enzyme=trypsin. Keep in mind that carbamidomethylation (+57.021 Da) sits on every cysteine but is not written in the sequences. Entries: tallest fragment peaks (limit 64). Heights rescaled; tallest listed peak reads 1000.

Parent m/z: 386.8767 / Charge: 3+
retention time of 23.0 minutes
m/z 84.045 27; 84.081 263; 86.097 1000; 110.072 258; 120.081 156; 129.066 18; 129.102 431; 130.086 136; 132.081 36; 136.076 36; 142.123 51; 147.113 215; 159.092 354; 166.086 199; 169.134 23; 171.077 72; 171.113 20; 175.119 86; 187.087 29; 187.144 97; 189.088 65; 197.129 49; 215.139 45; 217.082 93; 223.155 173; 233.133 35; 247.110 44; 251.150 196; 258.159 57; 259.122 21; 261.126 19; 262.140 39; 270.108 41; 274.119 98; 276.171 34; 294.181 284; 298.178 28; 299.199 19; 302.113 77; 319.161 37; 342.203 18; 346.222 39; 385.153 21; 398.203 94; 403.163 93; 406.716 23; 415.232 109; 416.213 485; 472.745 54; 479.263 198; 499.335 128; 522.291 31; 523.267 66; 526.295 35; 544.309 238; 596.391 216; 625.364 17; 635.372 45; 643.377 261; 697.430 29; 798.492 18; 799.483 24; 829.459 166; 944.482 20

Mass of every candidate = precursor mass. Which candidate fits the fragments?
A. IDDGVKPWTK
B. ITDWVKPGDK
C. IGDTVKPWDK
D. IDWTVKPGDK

ITDWVKPGDK, option B.

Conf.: 99%
Peaks accounted for: 84.08 -> imm. K-NH3 | 86.10 -> imm. L/I | 129.10 -> y1-H2O+ | 130.09 -> y1-NH3+ | 147.11 -> y1+ | 159.09 -> imm. W | 187.14 -> a2+ | 189.09 -> internal TD-CO | 197.13 -> b2-H2O+ | 215.14 -> b2+ | 217.08 -> internal TD | 262.14 -> y2+ | 270.11 -> internal PGD | 274.12 -> internal DW-CO | 302.11 -> internal DW | 319.16 -> y3+ | 385.15 -> internal TDW-H2O | 398.20 -> y4-H2O+ | 403.16 -> internal TDW | 406.72 -> y7-NH3++ | 415.23 -> y7++ | 416.21 -> y4+ | 472.75 -> y8++ | 523.27 -> y9++ | 526.30 -> y5-H2O+ | 544.31 -> y5+ | 625.36 -> y6-H2O+ | 643.38 -> y6+ | 829.46 -> y7+ | 944.48 -> y8+